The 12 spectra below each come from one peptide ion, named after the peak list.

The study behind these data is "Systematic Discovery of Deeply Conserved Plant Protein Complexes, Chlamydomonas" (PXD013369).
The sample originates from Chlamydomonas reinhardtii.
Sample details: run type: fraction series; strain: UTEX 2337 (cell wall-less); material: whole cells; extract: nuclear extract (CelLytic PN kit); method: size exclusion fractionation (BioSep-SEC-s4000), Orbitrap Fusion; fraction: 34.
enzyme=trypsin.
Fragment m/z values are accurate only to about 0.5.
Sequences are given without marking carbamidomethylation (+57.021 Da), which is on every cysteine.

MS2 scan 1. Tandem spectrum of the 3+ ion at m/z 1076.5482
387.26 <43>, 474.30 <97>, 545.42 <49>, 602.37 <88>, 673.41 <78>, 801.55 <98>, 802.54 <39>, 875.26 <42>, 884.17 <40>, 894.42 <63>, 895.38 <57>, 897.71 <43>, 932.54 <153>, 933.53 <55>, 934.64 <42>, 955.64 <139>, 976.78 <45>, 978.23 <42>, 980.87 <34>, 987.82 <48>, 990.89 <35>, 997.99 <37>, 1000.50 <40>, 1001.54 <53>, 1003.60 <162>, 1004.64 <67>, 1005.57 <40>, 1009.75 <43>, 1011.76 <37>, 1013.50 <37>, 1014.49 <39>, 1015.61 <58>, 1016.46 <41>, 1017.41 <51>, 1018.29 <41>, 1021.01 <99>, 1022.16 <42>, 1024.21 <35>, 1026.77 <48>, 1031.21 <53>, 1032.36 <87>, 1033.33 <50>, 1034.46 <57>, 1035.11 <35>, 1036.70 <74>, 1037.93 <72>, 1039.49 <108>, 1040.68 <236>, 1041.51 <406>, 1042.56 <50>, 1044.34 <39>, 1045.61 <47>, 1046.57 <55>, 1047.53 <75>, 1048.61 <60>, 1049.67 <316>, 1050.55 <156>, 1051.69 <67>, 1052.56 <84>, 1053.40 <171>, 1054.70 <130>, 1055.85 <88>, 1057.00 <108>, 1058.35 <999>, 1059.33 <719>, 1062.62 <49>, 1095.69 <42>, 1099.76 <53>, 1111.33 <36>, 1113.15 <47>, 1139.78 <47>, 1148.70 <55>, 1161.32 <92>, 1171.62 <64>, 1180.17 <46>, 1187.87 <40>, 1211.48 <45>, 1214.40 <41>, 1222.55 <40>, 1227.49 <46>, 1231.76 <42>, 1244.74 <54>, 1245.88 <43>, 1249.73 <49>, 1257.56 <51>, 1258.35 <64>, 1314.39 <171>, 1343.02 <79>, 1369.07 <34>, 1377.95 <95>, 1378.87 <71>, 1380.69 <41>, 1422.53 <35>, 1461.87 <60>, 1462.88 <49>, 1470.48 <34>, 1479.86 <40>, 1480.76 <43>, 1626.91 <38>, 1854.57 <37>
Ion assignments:
- 387.26: y3
- 474.30: y4
- 545.42: y5
- 602.37: y6
- 673.41: y7
- 932.54: y9
- 1003.60: y10
- 1244.74: y13
- 1171.62: y23^2+
- 1314.39: y26^2+
- 1249.73: b12
- 1380.69: b13
- 1479.86: b14
- 1626.91: b15
- 1021.01: b20^2+
- 1113.15: b22^2+
- 1148.70: b23^2+
- 1377.95: b28^2+
- 955.64: b10-18
- 801.55: y8 or y17^2+
- 933.53: y9 iso1
- 1004.64: y10 iso1
- 1245.88: y13 iso1
- 1480.76: b14 iso1
Sequence: TLEAEGIATSLYMVFSAAQGIAAMQAGASVIR - 99%
Calculated monoisotopic mass: 3226.6366 Da
Precursor error: -4.3 ppm
Intensity explained: 22%
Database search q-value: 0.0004
Neutral mass: 3226.623 Da

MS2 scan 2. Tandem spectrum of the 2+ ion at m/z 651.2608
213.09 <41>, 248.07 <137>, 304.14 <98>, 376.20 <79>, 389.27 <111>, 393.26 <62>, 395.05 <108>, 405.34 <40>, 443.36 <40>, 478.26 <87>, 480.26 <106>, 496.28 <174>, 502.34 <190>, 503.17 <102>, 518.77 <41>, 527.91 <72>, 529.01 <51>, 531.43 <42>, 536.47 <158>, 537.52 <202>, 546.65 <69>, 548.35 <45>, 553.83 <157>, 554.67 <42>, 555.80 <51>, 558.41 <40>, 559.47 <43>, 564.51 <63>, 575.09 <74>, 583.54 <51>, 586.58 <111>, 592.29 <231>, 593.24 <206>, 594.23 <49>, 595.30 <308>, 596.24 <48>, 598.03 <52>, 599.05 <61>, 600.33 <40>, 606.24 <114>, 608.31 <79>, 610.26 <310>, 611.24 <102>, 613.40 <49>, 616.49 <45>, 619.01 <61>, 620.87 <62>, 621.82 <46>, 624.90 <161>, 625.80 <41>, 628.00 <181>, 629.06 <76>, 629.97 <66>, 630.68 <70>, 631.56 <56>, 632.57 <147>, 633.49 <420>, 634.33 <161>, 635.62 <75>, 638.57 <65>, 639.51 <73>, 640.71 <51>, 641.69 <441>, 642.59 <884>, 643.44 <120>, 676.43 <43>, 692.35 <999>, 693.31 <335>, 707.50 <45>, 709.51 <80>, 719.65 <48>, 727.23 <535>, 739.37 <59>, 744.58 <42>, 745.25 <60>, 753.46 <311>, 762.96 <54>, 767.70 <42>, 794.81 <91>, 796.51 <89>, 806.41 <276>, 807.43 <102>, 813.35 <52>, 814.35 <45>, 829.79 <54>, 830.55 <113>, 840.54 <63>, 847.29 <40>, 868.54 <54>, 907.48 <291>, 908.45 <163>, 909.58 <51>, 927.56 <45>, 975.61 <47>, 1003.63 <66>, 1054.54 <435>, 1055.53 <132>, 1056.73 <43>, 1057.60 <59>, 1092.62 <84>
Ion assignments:
- 393.26: y3
- 480.26: y4
- 595.30: y5
- 692.35: y6
- 806.41: y7
- 907.48: y8
- 1054.54: y9
- 248.07: b2
- 496.28: b4
- 610.26: b5
- 376.20: y3-17
- 478.26: b4-18
- 592.29: b5-18
- 642.59: prec-18^2+
- 596.24: y5 iso1
- 611.24: b5 iso1
- 693.31: y6 iso1
- 807.43: y7 iso1
- 908.45: y8 iso1
- 1055.53: y9 iso1
Sequence: SCFTNPDSSMR - 99%
Calculated monoisotopic mass: 1300.5176 Da
Precursor error: -8.1 ppm
Intensity explained: 41%
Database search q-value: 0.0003
Neutral mass: 1300.507 Da

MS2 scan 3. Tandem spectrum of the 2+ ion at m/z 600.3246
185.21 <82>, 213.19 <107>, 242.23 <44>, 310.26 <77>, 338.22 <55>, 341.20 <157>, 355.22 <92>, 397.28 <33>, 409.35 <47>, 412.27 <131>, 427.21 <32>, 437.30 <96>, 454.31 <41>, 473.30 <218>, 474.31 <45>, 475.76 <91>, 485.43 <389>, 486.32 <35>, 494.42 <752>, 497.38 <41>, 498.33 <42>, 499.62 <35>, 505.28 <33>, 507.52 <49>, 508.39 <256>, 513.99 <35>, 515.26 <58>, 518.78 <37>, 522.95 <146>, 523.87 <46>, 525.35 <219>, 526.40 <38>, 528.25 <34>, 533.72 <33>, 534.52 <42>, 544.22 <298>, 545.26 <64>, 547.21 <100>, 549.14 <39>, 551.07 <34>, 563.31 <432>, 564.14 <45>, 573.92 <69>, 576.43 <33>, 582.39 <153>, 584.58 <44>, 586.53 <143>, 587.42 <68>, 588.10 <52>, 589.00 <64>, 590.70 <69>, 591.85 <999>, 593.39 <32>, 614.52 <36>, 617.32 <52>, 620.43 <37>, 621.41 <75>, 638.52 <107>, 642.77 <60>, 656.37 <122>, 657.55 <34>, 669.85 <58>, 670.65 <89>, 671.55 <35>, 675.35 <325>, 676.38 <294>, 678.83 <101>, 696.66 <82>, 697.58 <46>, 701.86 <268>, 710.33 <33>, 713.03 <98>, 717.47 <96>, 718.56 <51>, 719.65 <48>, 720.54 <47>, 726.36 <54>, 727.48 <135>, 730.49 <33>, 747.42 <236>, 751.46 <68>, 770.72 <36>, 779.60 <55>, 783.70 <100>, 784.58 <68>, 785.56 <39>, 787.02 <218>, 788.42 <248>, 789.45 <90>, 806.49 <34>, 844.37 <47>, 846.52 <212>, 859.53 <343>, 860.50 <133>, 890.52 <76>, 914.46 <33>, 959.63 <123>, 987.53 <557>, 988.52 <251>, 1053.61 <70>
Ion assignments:
- 310.26: y2
- 473.30: y3
- 544.22: y4
- 675.35: y5
- 788.42: y6
- 859.53: y7
- 987.53: y8
- 494.42: y8^2+
- 213.19: b2
- 341.20: b3
- 412.27: b4
- 525.35: b5
- 656.37: b6
- 727.48: b7
- 890.52: b8
- 1053.61: b9
- 508.39: b5-17
- 710.33: b7-17
- 185.21: a2
- 497.38: a5
- 474.31: y3 iso1
- 526.40: b5 iso1
- 545.26: y4 iso1
- 657.55: b6 iso1
- 789.45: y6 iso1
- 860.50: y7 iso1
- 988.52: y8 iso1
Sequence: LVQALMAYYK - 99%
Calculated monoisotopic mass: 1198.6420 Da
Precursor error: -6.1 ppm
Intensity explained: 41%
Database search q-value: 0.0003
Neutral mass: 1198.635 Da

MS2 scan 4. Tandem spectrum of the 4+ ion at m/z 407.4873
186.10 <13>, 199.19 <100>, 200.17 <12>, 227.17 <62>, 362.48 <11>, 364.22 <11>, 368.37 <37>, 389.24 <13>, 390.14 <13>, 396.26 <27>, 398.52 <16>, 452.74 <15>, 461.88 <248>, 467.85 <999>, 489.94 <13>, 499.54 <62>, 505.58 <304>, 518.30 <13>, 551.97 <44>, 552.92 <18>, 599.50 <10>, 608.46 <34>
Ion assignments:
- 396.26: y7^2+
- 551.97: y10^2+
- 368.37: y10^3+
- 608.46: y11^2+
- 467.85: y13^3+
- 505.58: y14^3+
- 227.17: b2
- 461.88: y13-18^3+
- 199.19: a2
Sequence: LLGKIPTIAAMAYHK - 99%
Calculated monoisotopic mass: 1625.9327 Da
Precursor error: -7.7 ppm
Intensity explained: 89%
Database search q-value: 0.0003
Neutral mass: 1625.920 Da

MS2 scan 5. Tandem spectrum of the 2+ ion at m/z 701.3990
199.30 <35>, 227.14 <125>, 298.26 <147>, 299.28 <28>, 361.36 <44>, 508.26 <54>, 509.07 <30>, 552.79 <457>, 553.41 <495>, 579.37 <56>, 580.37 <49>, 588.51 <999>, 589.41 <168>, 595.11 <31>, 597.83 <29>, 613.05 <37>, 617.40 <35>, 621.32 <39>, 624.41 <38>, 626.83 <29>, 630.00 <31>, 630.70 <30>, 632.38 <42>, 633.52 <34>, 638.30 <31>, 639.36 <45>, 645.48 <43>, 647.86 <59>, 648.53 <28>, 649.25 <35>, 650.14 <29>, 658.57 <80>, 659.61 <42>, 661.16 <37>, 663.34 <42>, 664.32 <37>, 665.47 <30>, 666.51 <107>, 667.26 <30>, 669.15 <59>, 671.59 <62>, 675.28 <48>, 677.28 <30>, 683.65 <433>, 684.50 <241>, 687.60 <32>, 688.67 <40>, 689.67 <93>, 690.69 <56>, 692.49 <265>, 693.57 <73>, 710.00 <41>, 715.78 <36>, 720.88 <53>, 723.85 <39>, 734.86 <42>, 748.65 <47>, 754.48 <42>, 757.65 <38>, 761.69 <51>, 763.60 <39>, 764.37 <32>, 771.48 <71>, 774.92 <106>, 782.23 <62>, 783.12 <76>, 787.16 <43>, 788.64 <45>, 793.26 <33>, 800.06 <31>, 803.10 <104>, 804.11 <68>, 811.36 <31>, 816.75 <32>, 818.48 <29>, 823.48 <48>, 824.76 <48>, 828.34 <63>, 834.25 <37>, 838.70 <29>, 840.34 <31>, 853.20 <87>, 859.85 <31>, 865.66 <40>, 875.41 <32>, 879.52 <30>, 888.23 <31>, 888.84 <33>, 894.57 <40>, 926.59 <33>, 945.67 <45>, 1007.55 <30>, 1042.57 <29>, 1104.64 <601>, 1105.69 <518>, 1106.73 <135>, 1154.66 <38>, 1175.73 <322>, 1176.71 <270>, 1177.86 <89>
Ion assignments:
- 361.36: y3
- 508.26: y4
- 579.37: y5
- 763.60: y7
- 1007.55: y9
- 1104.64: y10
- 552.79: y10^2+
- 1175.73: y11
- 588.51: y11^2+
- 227.14: b2
- 298.26: b3
- 639.36: b6
- 823.48: b8
- 894.57: b9
- 1154.66: b11
- 621.32: b6-18
- 199.30: a2
- 1105.69: y10 iso1
- 1176.71: y11 iso1
Sequence: LIAPEDAIAFITK - 99%
Calculated monoisotopic mass: 1400.7915 Da
Precursor error: -5.8 ppm
Intensity explained: 43%
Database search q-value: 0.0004
Neutral mass: 1400.783 Da

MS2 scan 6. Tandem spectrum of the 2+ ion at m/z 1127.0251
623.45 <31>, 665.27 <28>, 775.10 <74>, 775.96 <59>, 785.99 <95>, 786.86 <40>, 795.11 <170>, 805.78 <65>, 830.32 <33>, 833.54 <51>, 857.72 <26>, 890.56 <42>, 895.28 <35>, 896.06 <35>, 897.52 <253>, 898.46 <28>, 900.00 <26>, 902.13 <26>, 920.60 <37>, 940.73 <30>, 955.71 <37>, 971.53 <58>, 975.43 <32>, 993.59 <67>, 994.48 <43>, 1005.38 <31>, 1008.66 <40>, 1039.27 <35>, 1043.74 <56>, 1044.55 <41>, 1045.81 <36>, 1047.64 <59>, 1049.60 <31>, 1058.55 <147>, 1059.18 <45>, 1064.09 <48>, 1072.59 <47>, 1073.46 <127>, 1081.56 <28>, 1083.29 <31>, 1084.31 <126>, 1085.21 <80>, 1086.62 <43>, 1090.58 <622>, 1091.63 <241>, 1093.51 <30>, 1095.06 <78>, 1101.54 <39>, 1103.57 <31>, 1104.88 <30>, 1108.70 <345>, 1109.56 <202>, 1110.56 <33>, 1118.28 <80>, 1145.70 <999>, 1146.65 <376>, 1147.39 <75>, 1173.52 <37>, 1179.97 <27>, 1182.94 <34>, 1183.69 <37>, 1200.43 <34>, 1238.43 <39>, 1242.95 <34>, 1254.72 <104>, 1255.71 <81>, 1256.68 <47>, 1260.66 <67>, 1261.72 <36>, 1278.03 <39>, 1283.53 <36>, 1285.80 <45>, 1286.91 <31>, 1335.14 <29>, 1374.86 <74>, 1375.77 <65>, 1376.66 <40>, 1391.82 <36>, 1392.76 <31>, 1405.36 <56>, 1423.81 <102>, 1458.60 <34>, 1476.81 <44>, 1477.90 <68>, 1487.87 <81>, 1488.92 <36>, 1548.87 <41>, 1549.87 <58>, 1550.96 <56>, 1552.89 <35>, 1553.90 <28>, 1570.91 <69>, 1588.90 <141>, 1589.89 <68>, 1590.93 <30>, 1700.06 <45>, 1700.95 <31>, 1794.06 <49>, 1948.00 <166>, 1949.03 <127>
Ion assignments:
- 623.45: y5
- 833.54: y7
- 920.60: y8
- 1145.70: y10
- 1260.66: y11
- 1423.81: y12
- 1570.91: y13
- 785.99: y13^2+
- 1948.00: y16
- 1058.55: y18^2+
- 993.59: b8
- 1108.70: b9
- 1794.06: b15
- 897.52: b15^2+
- 1552.89: y13-18
- 665.27: b6-18
- 975.43: b8-18
- 1090.58: b9-18
- 1118.28: prec-18^2+
- 994.48: b8 iso1
- 1091.63: b9-18 iso1
- 1109.56: b9 iso1
- 1146.65: y10 iso1
- 1261.72: y11 iso1
- 1949.03: y16 iso1
Sequence: HPATFEFYDPQSPIYTSPR - 99%
Calculated monoisotopic mass: 2252.0538 Da
Precursor error: -8.1 ppm
Intensity explained: 54%
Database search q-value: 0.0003
Neutral mass: 2252.036 Da

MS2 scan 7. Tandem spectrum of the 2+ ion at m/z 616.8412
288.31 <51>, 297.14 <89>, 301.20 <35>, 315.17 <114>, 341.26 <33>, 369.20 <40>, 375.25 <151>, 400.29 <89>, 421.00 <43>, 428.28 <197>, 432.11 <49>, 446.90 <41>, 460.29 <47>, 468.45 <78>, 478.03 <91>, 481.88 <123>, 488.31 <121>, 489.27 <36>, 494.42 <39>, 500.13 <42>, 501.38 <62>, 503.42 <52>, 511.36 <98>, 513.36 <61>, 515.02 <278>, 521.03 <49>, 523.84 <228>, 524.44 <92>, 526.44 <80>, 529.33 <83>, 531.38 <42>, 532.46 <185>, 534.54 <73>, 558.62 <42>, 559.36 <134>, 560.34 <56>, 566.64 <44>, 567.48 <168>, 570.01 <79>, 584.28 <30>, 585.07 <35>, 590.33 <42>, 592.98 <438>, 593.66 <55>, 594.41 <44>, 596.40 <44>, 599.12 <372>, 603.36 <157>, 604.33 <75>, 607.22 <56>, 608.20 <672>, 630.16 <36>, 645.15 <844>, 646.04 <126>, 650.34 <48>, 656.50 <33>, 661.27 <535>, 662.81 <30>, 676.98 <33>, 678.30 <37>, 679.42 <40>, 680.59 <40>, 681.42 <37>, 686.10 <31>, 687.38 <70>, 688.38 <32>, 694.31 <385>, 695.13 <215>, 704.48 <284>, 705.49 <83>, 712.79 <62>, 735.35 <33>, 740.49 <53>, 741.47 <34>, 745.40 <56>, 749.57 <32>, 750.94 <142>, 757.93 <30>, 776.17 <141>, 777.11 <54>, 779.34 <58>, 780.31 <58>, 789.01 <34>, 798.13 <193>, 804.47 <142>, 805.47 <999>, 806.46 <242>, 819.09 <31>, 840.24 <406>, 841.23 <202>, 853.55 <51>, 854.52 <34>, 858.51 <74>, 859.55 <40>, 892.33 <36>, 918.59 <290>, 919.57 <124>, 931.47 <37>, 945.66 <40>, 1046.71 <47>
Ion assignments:
- 288.31: y2
- 375.25: y3
- 488.31: y4
- 603.36: y5
- 704.48: y6
- 805.47: y7
- 918.59: y8
- 1046.71: y9
- 523.84: y9^2+
- 567.48: y10^2+
- 315.17: b3
- 428.28: b4
- 529.33: b5
- 745.40: b7
- 858.51: b8
- 687.38: y6-17
- 297.14: b3-18
- 511.36: b5-18
- 400.29: a4
- 608.20: prec-18^2+
- 489.27: y4 iso1
- 604.33: y5 iso1
- 688.38: y6-17 iso1
- 705.49: y6 iso1
- 806.46: y7 iso1
- 859.55: b8 iso1
- 919.57: y8 iso1
Sequence: VSQITTDLSLR - 99%
Calculated monoisotopic mass: 1231.6772 Da
Precursor error: -7.6 ppm
Intensity explained: 38%
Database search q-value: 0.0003
Neutral mass: 1231.668 Da

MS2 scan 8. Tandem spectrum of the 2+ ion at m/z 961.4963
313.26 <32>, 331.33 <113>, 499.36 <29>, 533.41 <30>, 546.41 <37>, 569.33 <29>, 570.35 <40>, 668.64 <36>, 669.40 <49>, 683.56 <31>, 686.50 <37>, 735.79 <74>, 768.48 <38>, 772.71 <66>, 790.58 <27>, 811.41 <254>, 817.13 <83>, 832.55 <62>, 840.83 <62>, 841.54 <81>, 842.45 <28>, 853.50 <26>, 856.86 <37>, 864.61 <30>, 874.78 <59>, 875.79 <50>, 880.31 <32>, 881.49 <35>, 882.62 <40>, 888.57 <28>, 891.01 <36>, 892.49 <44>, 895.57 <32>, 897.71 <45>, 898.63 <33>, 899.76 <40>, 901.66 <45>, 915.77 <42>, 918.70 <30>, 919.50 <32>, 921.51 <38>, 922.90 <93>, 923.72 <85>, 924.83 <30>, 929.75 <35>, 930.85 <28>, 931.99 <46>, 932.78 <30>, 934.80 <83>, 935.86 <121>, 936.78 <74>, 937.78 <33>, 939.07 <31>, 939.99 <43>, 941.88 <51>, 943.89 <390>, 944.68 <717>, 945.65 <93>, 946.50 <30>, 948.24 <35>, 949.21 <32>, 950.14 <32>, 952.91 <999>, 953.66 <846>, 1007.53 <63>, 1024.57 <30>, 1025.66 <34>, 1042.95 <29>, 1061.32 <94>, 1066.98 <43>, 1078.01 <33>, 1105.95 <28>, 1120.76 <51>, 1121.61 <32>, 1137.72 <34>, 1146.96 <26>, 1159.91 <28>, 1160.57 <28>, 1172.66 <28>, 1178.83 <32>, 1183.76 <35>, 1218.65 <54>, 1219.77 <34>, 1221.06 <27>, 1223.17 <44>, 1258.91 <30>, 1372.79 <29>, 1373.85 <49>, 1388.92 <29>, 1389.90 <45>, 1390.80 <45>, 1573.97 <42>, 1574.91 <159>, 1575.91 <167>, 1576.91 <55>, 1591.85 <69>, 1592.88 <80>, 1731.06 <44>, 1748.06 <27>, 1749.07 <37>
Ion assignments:
- 331.33: y2
- 533.41: y4
- 790.58: y7
- 1024.57: y9
- 1137.72: y10
- 686.50: b6
- 1591.85: b15
- 1748.06: b16
- 313.26: y2-18
- 1007.53: y9-17
- 1218.65: y11-18
- 499.36: b4-17
- 570.35: b5-17
- 669.40: b6-17
- 768.48: b7-17
- 881.49: b8-17
- 1172.66: b11-17
- 1372.79: b13-17
- 1573.97: b15-18
- 1574.91: b15-17
- 1731.06: b16-17
- 952.91: prec-18^2+
- 1575.91: b15-17 iso1
- 1592.88: b15 iso1
Sequence: QLHHAVVLAYGAESDRR - 99%
Calculated monoisotopic mass: 1920.9918 Da
Precursor error: -7.2 ppm
Intensity explained: 29%
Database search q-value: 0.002
Neutral mass: 1920.978 Da

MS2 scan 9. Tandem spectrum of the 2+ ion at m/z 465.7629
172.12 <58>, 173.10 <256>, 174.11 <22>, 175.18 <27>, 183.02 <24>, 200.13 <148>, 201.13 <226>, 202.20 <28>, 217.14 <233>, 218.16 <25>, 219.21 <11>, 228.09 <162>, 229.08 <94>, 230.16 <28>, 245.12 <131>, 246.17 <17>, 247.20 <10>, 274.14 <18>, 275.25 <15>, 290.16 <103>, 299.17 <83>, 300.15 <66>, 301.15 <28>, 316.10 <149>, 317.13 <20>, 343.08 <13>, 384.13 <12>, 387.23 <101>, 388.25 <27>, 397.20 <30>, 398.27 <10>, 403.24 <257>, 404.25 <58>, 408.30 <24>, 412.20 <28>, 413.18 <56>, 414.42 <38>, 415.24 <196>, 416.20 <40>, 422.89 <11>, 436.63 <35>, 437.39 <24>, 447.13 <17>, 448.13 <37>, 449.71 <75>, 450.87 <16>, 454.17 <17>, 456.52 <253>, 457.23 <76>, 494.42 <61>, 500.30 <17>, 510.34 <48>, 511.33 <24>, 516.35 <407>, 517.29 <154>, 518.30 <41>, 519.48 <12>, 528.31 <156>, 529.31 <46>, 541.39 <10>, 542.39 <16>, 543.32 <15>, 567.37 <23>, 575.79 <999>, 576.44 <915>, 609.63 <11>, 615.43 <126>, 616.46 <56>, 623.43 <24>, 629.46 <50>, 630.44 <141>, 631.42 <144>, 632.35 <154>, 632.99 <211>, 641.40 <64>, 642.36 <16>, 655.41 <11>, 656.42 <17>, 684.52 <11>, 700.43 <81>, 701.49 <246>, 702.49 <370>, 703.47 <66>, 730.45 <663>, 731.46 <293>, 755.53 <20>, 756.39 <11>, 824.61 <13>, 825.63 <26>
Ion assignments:
- 175.18: y1
- 290.16: y2
- 403.24: y3
- 516.35: y4
- 615.43: y5
- 730.45: y6
- 201.13: b2
- 316.10: b3
- 415.24: b4
- 528.31: b5
- 641.40: b6
- 397.20: b4-18
- 510.34: b5-18
- 623.43: b6-18
- 173.10: a2
- 387.23: a4
- 299.17: b3-17 or y5-18^2+
- 398.27: b4-18 iso1
- 404.25: y3 iso1
- 416.20: b4 iso1
- 517.29: y4 iso1
- 529.31: b5 iso1
- 616.46: y5 iso1
- 642.36: b6 iso1
- 731.46: y6 iso1
Sequence: SLDVLLDR - 99%
Calculated monoisotopic mass: 929.5182 Da
Precursor error: -7.5 ppm
Intensity explained: 39%
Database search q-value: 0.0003
Neutral mass: 929.511 Da

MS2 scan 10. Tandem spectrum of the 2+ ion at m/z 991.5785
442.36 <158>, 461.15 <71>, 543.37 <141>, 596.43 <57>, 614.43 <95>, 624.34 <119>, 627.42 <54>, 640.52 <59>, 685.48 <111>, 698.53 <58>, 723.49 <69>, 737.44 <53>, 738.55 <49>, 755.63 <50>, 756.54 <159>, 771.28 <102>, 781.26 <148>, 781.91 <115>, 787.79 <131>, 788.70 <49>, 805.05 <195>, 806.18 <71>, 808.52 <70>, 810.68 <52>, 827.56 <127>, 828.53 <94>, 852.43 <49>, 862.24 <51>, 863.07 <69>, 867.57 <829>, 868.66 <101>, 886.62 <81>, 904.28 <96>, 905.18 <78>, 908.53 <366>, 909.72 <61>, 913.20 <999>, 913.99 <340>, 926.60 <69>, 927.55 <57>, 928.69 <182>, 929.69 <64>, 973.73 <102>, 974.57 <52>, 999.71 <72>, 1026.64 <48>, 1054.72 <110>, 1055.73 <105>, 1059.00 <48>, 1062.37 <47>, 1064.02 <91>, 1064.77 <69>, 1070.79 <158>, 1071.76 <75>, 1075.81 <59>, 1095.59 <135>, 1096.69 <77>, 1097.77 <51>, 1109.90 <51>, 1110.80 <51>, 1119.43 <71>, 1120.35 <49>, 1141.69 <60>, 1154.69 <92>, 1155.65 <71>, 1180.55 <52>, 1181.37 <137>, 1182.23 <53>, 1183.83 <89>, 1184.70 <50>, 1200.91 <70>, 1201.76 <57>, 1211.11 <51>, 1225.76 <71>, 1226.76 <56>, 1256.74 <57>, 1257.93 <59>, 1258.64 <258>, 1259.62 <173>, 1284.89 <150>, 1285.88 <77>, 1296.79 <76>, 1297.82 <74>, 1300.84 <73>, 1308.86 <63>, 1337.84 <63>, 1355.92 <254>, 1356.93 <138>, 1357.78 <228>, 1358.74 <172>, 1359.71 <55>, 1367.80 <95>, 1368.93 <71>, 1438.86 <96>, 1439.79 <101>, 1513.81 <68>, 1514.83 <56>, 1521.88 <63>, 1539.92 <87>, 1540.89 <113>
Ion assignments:
- 928.69: y9
- 999.71: y10
- 1070.79: y11
- 1183.83: y12
- 1284.89: y13
- 1355.92: y14
- 1540.89: y16
- 771.28: y16^2+
- 442.36: b5
- 627.42: b7
- 698.53: b8
- 1054.72: b12
- 1337.84: b15
- 1026.64: a12
- 929.69: y9 iso1
- 1071.76: y11 iso1
- 1184.70: y12 iso1
- 1285.88: y13 iso1
- 1356.93: y14 iso1
Sequence: AALADGKATLAAGLIQVGTLK - 90%
Calculated monoisotopic mass: 1981.1572 Da
Precursor error: -7.4 ppm
Intensity explained: 18%
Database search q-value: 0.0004
Neutral mass: 1981.142 Da

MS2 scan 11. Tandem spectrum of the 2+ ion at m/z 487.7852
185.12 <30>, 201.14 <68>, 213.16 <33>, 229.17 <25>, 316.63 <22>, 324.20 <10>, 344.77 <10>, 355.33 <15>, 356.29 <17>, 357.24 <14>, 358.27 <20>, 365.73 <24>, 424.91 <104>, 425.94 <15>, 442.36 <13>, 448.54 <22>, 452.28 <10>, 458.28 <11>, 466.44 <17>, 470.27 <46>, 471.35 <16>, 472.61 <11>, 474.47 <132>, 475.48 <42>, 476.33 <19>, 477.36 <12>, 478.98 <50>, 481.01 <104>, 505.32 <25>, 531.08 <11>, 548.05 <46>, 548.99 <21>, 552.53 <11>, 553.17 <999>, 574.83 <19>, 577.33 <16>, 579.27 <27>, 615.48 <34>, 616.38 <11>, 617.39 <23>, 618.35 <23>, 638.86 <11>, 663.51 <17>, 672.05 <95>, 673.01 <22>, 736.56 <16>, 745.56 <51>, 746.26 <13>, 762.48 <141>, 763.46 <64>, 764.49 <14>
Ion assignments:
- 358.27: y3
- 505.32: y4
- 618.35: y5
- 762.48: y7
- 213.16: b2
- 470.27: b5
- 617.39: b6
- 185.12: a2
- 478.98: prec-18^2+
- 471.35: b5 iso1
- 763.46: y7 iso1
Sequence: VLGSLFPNK - 90%
Calculated monoisotopic mass: 973.5597 Da
Precursor error: -3.9 ppm
Intensity explained: 18%
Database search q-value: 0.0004
Neutral mass: 973.556 Da

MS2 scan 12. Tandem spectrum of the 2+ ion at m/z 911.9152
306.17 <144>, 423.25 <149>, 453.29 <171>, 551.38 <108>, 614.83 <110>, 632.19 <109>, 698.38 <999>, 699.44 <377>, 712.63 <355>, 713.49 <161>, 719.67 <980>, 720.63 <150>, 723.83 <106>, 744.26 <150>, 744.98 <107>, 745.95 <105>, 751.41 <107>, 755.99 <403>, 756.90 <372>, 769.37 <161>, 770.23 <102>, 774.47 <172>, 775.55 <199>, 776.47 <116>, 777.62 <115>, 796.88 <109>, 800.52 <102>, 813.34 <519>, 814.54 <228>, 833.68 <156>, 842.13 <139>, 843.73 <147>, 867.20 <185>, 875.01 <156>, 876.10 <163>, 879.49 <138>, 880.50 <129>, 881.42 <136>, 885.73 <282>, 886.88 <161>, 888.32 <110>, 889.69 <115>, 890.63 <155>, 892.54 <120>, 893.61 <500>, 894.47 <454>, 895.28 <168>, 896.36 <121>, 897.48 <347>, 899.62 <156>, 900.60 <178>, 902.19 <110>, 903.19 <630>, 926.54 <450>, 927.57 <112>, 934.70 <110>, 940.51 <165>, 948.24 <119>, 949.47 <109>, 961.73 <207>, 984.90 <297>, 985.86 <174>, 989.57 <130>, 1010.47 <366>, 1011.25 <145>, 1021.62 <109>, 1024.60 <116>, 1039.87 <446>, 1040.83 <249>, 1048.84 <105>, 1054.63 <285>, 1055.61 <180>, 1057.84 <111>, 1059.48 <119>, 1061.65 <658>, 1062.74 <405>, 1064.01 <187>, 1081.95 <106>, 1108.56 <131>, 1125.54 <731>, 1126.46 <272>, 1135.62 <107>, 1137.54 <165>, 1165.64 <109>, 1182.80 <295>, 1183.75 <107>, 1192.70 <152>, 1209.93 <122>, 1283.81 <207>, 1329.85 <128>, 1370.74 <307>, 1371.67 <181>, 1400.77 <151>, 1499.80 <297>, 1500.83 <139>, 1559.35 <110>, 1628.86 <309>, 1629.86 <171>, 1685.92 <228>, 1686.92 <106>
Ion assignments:
- 423.25: y3
- 551.38: y4
- 698.38: y5
- 813.34: y6
- 926.54: y7
- 1054.63: y8
- 1182.80: y9
- 1283.81: y10
- 1370.74: y11
- 1499.80: y12
- 1628.86: y13
- 1685.92: y14
- 453.29: b4
- 769.37: b7
- 897.48: b8
- 1010.47: b9
- 1125.54: b10
- 1400.77: b12
- 1165.64: y9-17
- 306.17: b3-18
- 751.41: b7-18
- 879.49: b8-18
- 1108.56: b10-17
- 903.19: prec-18^2+
- 699.44: y5 iso1
- 770.23: b7 iso1
- 814.54: y6 iso1
- 927.57: y7 iso1
- 1055.61: y8 iso1
- 1126.46: b10 iso1
- 1183.75: y9 iso1
- 1371.67: y11 iso1
- 1500.83: y12 iso1
- 1629.86: y13 iso1
- 1686.92: y14 iso1
Sequence: HGEESTQQLDFQTFR - 99%
Calculated monoisotopic mass: 1821.8282 Da
Precursor error: -6.8 ppm
Intensity explained: 42%
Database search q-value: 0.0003
Neutral mass: 1821.816 Da